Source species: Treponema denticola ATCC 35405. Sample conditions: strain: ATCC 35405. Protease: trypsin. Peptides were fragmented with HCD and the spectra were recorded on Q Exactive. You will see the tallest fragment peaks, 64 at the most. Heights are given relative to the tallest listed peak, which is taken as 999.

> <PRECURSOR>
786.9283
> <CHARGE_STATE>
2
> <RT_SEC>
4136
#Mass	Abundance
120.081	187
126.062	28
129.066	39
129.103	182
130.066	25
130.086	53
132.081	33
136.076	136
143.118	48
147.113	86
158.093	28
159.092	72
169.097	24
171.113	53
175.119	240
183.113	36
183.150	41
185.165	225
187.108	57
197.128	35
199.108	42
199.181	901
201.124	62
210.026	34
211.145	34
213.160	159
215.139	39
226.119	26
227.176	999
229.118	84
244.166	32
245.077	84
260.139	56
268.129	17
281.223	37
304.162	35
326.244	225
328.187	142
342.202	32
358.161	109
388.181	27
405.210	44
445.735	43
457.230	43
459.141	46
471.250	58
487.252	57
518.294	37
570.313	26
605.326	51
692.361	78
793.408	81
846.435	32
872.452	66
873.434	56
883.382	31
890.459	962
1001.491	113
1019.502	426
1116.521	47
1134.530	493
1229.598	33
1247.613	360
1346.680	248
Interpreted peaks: y1-NH3 (158.09); internal PT-CO (171.11); y1 (175.12); internal SL-H2O (183.11); internal IV-CO (185.17); internal LT-H2O (197.13); internal PT (199.11); a2 (199.18); internal SL (201.12); internal IV (213.16); internal LT (215.14); b2 (227.18); internal LD (229.12); internal DE (245.08); y2 (304.16); b3 (326.24); internal VLD (328.19); internal LDE (358.16); y3-NH3 (388.18); y3 (405.21); y8^2+ (445.74); internal VLDE (457.23); y4 (518.29); y5 (605.33); y6 (692.36); y7 (793.41); y8-H2O (872.45); y8-NH3 (873.43); y8 (890.46); y9-H2O (1001.49); y9 (1019.50); y10-H2O (1116.52); y10 (1134.53); y11-H2O (1229.60); y11 (1247.61); y12 (1346.68)
Possible sequences:
1. LIVLDEPTSSLTER | high, 99%
Modified residues: none
Precursor error: +0.9 ppm
Backbone bonds with an ion: 12 of 13
Taxon: Treponema denticola
Residues the ladder does not order: none